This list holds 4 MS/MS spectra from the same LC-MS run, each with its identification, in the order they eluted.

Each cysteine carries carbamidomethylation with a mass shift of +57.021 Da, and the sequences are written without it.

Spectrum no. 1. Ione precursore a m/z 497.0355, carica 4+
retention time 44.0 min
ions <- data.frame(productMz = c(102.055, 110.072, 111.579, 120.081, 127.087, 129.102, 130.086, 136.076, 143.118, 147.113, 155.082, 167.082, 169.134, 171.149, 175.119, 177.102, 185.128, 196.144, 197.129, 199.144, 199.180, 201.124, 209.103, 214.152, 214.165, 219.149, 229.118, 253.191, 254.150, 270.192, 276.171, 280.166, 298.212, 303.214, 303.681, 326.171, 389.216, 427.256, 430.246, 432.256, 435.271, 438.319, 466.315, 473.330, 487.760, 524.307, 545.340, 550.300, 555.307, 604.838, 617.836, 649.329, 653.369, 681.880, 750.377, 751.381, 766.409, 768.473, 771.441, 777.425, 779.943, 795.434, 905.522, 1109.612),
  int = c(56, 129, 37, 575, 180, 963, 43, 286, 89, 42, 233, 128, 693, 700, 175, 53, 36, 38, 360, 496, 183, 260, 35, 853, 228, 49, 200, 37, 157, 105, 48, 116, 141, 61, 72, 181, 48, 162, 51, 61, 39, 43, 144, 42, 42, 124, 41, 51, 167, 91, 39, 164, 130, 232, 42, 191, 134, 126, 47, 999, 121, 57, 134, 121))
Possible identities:
1) VVVEPVGPVGFKPETFRK | very high, 99%
Fragment annotation: 777.425 is y6, 129.102 is y1-H2O, 171.149 is a2, 120.081 is Imm-F, 199.144 is b2, 681.880 is y12++, 326.171 is internal-VEP, 555.307 is y9++, 427.256 is b4, 254.150 is internal-PVG, 298.212 is b3, 905.522 is y7, 524.307 is b5, 779.943 is y14++, 1109.612 is y9, 604.838 is y10++, 303.214 is y2, 102.055 is Imm-E, 430.246 is internal-GFKP, 276.171 is y4++, 389.216 is y6++, 130.086 is y1-NH3, 147.113 is y1

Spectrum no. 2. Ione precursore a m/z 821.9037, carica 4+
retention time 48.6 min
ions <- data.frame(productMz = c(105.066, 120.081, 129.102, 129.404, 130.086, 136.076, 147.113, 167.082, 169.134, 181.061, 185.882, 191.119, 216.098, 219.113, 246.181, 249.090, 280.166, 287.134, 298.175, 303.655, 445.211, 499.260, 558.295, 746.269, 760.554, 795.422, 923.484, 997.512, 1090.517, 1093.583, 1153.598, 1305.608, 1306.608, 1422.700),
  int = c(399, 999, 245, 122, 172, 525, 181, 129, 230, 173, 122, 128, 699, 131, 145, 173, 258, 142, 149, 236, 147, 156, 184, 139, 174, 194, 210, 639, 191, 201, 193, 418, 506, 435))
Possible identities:
1) SQAEDVRVEGSFPVTM[+15.9949]LPGDGVGPELM[+15.9949]HAVK | high, 90%
Fragment annotation: 120.081 is Imm-F, 216.098 is b2, 997.512 is y9, 1306.608 is b12 isotope, 1422.700 is y14, 1305.608 is b12, 280.166 is internal-PVT-H2O, 129.102 is y1-H2O, 1153.598 is y11, 558.295 is internal-PVTM[+15.9949]L, 147.113 is y1, 249.090 is internal-TM[+15.9949], 130.086 is y1-NH3, 499.260 is y9++, 298.175 is internal-PVT, 445.211 is internal-PVTM[+15.9949], 246.181 is y2, 287.134 is b3

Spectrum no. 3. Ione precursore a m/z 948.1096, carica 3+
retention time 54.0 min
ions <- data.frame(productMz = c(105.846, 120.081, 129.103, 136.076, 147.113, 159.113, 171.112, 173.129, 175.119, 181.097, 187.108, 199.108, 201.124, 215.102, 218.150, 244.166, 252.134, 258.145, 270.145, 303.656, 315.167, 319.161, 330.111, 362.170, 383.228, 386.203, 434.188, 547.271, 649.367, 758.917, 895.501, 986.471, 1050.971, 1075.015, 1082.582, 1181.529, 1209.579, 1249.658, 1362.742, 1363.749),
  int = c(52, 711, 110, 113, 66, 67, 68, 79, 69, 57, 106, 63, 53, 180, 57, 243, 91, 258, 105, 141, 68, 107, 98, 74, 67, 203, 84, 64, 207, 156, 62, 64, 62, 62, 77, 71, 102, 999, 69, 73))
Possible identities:
1) VDFPTAIGM[+15.9949]VVERDDGSTLM[+15.9949]EIDGDK | high, 90%
Fragment annotation: 120.081 is Imm-F, 215.102 is b2, 129.103 is y1-H2O, 319.161 is y3, 187.108 is a2, 270.145 is internal-PTA, 252.134 is internal-PTA-H2O, 434.188 is y4, 1082.582 is b11-CH4SO, 362.170 is b3, 1181.529 is y11, 383.228 is internal-PTAI, 147.113 is y1, 547.271 is y5

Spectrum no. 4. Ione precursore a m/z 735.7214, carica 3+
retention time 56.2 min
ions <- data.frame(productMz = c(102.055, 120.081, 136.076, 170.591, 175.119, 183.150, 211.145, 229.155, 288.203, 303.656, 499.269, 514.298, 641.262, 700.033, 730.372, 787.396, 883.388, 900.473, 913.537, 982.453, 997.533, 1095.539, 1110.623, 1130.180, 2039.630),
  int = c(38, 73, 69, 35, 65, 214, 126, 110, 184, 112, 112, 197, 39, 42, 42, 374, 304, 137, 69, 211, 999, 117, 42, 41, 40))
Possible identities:
1) M[+15.9949]KDSYIEVLLPLGSEPELR | very high, 99%
Fragment annotation: 997.533 is y9, 787.396 is y7, 883.388 is b7, 183.150 is internal-LP-CO, 982.453 is b8, 514.298 is y4, 288.203 is y2, 900.473 is y8, 211.145 is internal-LP, 1095.539 is b9, 499.269 is y9++, 136.076 is Imm-Y, 175.119 is y1, 730.372 is y6, 1110.623 is y10, 641.262 is b5, 102.055 is Imm-E

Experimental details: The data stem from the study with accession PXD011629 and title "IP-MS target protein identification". Experimental condition: material: SDS-PAGE gel band of immunoprecipitate; treatment: immunoprecipitation with monoclonal antibody; extract: antibody pull-down, in-gel digest. Digested with trypsin. The method of fragmentation was HCD.